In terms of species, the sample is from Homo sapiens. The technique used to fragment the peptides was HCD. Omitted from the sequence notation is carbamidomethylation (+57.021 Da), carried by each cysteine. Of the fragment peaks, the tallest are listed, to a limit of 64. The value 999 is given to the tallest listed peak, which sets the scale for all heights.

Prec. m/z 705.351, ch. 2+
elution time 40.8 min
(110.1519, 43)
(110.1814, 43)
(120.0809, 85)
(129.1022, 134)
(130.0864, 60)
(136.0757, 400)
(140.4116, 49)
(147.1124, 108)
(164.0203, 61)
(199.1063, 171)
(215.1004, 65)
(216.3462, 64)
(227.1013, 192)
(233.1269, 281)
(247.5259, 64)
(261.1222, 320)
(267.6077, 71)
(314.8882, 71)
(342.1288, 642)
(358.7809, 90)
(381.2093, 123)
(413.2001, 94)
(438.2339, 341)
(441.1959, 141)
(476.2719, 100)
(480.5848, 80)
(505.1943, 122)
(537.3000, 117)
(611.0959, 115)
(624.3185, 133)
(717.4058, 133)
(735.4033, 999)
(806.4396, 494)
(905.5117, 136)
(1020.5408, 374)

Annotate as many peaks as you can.
mz,ion
147.11,y1
381.21,y3
438.23,y4
537.30,y5
735.40,y7
806.44,y8
905.51,y9
1020.54,y10
261.12,b2
505.19,b4
129.10,y1-18
130.09,y1-17
717.41,y7-18
233.13,a2
199.11,internal PT
215.10,internal DV
227.10,internal PE
342.13,internal PED
441.20,internal PEDV
120.08,imm(F)
136.08,imm(Y)

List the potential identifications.
1. YPEDVAPTVGFSK | 99%